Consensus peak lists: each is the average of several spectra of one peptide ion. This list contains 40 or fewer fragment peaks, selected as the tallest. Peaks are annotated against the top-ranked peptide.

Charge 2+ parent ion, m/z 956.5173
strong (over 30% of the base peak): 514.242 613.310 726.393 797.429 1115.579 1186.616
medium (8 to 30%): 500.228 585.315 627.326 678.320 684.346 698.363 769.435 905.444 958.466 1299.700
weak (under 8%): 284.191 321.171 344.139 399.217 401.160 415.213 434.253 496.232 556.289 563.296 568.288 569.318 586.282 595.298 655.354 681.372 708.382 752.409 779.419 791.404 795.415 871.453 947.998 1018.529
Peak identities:
| m/z | ion |
|---|---|
| 321.17 | y3 +SSK |
| 434.25 | y4 +I |
| 563.30 | y5 +E |
| 678.32 | y6 +D |
| 791.40 | y7 +L |
| 905.44 | y8 +N |
| 1018.53 | y9 +L |
| 1115.58 | y10 +P |
| 1186.62 | y11 +A |
| 1299.70 | y12 +L |
| 871.45 | y16²⁺ |
| 284.19 | b3 +AVI |
| 399.22 | b4 +D |
| 514.24 | b5 +D |
| 613.31 | b6 +V |
| 726.39 | b7 +L |
| 797.43 | b8 +A |
| 496.23 | b5-H2O |
| 595.30 | b6-H2O |
| 708.38 | b7-H2O |
| 779.42 | b8-H2O |
| 585.32 | a6 |
| 769.44 | a8 |
| 948.00 | precursor-NH3²⁺ |
| 344.14 | int IDD |
Peptide call: AVIDDVLAPLNLDEISSK, 0.99
Modifications: none | Calculated mass: 1911.0201 Da | Explained intensity: 78% | Bond coverage: 14 of 17 | Order taken from the database: A1-V2, S16-K18

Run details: Sample: Zea mays. Fragmentation method: CID.